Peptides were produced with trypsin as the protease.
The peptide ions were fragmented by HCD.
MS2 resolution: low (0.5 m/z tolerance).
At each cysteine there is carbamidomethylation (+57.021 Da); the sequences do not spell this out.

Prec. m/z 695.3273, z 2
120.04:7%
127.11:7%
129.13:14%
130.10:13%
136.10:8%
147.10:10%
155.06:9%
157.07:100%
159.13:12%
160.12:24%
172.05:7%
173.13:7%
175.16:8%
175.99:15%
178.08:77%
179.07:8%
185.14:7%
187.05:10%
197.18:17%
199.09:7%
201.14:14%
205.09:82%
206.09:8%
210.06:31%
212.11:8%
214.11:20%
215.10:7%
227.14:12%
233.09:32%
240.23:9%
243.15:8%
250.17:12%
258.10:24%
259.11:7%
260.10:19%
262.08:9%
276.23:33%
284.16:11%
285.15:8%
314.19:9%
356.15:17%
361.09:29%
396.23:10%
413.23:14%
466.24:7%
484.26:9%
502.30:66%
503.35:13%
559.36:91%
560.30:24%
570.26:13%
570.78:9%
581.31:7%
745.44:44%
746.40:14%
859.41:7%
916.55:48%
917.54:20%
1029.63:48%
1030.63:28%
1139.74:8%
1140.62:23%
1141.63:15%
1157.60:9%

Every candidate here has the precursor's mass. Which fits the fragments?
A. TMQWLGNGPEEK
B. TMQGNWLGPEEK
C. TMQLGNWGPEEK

Option C. Ion matches (b and y): 8 for A, 8 for B and 11 for C.

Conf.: near certain
Peak labels: 147.10 y1+ +K, 276.23 y2+ +E, 502.30 y4+ +PE, 559.36 y5+ +G, 745.44 y6+ +W, 859.41 y7+ +N, 916.55 y8+ +G, 1029.63 y9+ +L, 1157.60 y10+ +Q, 233.09 b2+ +TM, 361.09 b3+ +Q, 129.13 y1-H2O+, 1140.62 y10-NH3+, 205.09 a2+, 159.13 imm. W, 560.30 y5+ M+1, 746.40 y6+ M+1, 917.54 y8+ M+1, 1030.63 y9+ M+1, 1141.63 y10-NH3+ M+1